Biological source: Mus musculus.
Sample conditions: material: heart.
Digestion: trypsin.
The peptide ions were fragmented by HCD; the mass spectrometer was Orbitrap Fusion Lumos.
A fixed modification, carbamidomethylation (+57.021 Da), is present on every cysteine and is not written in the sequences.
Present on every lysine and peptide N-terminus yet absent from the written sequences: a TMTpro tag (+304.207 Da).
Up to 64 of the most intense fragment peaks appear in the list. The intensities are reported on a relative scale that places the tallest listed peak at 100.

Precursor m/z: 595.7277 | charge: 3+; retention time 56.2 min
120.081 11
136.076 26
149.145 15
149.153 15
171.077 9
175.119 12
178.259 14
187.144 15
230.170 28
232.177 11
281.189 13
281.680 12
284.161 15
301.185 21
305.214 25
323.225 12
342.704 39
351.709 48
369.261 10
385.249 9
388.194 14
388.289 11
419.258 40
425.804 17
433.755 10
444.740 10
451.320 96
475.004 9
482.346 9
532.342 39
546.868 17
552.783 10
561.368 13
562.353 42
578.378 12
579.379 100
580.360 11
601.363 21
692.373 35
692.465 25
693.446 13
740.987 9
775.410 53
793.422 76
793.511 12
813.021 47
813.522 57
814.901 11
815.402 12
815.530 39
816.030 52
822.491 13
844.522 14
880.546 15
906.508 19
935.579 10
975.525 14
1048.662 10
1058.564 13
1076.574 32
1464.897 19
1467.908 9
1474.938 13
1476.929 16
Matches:
  KIIELEK: tentative
  KLLELEK: tentative
The I/L forms fit the peaks equally well.
Observed mass: 1784.161 Da
Ions assigned for the leading candidate: 451.32 y1 | 562.35 y2-H2O | 305.21 whole tag | 546.87 b4++ | 425.80 b2++ | 693.45 y3 | 822.49 y4 | 281.68 y2-H2O++ | 580.36 y2 | 935.58 y5 | 369.26 b1++ | 1048.66 y6 | 482.35 b3++
Probably co-isolated: NICTLSTIQK, 3+, precursor 596.02. Ions: 532.34 b2 | 579.38 y2 | 692.37 b3 | 692.47 y3 | 793.42 b4 | 793.51 y4 | 880.55 y5 | 906.51 b5